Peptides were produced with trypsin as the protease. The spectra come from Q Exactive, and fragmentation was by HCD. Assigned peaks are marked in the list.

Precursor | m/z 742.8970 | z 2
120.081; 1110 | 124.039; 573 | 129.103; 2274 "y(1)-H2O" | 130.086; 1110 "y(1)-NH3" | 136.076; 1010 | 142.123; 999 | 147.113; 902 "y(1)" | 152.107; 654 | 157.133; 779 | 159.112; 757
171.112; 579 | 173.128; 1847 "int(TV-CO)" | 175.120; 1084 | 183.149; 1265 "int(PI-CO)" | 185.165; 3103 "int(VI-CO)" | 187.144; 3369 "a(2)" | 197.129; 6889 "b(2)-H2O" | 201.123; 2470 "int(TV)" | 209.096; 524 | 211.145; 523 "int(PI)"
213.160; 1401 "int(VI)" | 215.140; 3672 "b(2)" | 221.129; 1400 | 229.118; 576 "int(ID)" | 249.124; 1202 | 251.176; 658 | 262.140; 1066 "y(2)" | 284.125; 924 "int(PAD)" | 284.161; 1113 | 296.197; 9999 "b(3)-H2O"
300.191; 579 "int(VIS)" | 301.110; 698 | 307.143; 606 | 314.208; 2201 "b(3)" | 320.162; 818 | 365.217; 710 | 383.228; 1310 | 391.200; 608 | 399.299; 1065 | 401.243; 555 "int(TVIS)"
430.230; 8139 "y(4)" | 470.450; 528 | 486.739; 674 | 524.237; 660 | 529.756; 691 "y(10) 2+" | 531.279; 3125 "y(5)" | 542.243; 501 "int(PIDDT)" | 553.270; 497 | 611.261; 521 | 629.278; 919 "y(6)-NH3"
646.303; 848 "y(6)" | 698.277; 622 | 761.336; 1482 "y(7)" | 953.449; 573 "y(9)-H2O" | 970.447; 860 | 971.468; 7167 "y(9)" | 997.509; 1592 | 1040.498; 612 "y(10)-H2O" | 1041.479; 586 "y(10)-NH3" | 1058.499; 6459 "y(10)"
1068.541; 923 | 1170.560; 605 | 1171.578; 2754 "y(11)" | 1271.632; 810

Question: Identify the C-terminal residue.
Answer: Lysine [K].

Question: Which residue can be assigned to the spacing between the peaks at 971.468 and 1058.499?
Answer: Measured gap 87.031 versus residue mass 87.032: a match to serine (S).

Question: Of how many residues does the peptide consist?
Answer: The peptide is 14 residues long.

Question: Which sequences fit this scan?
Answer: LTVISPIDDTPADK [99%]